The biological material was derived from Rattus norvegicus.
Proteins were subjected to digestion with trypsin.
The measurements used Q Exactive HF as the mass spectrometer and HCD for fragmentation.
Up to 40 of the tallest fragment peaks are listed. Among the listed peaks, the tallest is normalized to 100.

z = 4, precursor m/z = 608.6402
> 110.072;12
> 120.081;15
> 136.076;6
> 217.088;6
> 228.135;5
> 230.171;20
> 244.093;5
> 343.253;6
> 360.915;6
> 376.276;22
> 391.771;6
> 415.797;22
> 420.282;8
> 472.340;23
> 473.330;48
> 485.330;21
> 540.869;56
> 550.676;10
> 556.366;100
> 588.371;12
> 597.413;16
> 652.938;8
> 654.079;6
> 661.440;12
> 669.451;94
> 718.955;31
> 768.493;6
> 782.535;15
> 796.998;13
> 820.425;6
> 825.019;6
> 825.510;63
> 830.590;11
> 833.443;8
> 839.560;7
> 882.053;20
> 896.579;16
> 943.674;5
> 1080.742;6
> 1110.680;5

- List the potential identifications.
  [TMT6plex]-LAAAILGGVDQIHIK[TMT6plex]PK[TMT6plex] (99%)

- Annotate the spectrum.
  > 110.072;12 imm(H)
> 120.081;15 unknown
> 136.076;6 unknown
> 217.088;6 unknown
> 228.135;5 internal LGG
> 230.171;20 intact tag
> 244.093;5 internal DQ
> 343.253;6 b1+
> 360.915;6 y5+++
> 376.276;22 y1+
> 391.771;6 unknown
> 415.797;22 y3++
> 420.282;8 unknown
> 472.340;23 y4++
> 473.330;48 y2+
> 485.330;21 b3+
> 540.869;56 y5++
> 550.676;10 y11+++
> 556.366;100 b4+
> 588.371;12 y12+++
> 597.413;16 y6++
> 652.938;8 unknown
> 654.079;6 unknown
> 661.440;12 y7++
> 669.451;94 b5+
> 718.955;31 y8++
> 768.493;6 y9++
> 782.535;15 b6+
> 796.998;13 y10++
> 820.425;6 unknown
> 825.019;6 unknown
> 825.510;63 y11++
> 830.590;11 y3+
> 833.443;8 unknown
> 839.560;7 b7+
> 882.053;20 y12++
> 896.579;16 b8+
> 943.674;5 y4+
> 1080.742;6 unknown
> 1110.680;5 b10+

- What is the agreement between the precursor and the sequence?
  Calculation gives m/z 608.6396, hence an error of +0.9 ppm.

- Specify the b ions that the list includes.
  b1, b3, b4, b5, b6, b7, b8 and b10.

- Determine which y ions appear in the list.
  y1, y2, y3, y4, y5, y6, y7, y8, y9, y10, y11 and y12.

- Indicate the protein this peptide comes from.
  RCG32973 (Fbll1, A6HDI9), residues 146 to 162.